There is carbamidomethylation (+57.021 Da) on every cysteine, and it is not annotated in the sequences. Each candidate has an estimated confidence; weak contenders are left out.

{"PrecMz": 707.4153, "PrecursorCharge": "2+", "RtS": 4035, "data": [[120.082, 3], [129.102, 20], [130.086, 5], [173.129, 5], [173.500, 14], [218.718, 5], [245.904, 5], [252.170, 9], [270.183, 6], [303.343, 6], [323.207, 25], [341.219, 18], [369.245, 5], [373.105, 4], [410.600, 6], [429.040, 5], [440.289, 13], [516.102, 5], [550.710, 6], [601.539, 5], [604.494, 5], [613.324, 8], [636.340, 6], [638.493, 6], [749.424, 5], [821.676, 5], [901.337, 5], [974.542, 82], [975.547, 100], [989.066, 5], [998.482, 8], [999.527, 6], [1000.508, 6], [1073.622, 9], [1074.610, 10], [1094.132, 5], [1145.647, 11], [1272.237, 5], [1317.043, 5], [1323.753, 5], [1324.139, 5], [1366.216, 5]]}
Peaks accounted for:
  636.340 y5
  749.424 y6 +L
  974.542 y8 +PQ
  1073.622 y9 +V
  270.183 b2 +[+27.9949]-IK
  341.219 b3 +A
  440.289 b4 +V
  252.170 b2-H2O
  323.207 b3-H2O
  975.547 y8 13C
Rank 1: [+27.9949]-IKAVPQLQGYLR
How sure: 0.35
Other contenders: none of these (confidence 0.65)
Precursor neutral mass: 1412.816 Da

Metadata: The sample comes from Mus musculus. The study examines how ribosomal protein composition changes with age in mouse brain tissues (cerebellum, hippocampus, cortex) compared with liver. Monosomes and polysomes were isolated at juvenile, young adult and mature adult ages and their proteins quantified by LC-MS/MS. Only one run is present, which appears to be a spectral library acquisition. Experimental condition: strain: CD-1 IGS. The protease here was trypsin. The peptides were measured on Orbitrap Fusion.